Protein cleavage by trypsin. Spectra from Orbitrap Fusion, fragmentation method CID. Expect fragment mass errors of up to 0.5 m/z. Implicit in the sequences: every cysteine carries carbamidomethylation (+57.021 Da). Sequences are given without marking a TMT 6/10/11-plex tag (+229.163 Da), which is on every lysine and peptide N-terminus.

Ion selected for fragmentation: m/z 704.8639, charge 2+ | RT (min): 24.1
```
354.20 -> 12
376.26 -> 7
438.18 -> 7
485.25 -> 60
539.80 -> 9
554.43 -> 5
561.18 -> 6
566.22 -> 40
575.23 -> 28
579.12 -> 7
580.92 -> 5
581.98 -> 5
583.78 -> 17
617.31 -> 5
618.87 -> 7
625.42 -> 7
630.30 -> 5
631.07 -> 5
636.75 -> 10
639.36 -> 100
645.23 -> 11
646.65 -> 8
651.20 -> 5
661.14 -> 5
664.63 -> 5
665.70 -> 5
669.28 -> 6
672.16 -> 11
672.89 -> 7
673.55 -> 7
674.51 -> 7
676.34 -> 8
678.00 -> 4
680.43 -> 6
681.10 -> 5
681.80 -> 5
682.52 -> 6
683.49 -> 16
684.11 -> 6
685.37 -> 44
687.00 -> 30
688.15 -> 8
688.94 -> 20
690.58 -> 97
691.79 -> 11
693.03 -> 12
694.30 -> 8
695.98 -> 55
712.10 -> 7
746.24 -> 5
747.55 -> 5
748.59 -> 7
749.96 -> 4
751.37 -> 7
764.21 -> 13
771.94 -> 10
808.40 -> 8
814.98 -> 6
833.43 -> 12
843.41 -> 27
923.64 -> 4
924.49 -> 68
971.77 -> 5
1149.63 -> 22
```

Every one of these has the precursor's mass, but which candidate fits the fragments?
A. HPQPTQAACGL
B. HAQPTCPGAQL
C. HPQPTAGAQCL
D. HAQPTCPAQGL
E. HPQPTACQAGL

B; HAQPTCPGAQL. b and y ions matched: 3 for A, 13 for B, 3 for C, 10 for D and 5 for E.

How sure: almost certain
Matched peaks: y(5) at 485.25, y(6) at 645.23, y(8) at 843.41, b(2) at 438.18, b(3) at 566.22, b(5) at 764.21, b(6) at 924.49, b(8)++ at 539.80, b(9) at 1149.63, b(9)++ at 575.23, b(10)++ at 639.36, parent-H2O++ at 695.98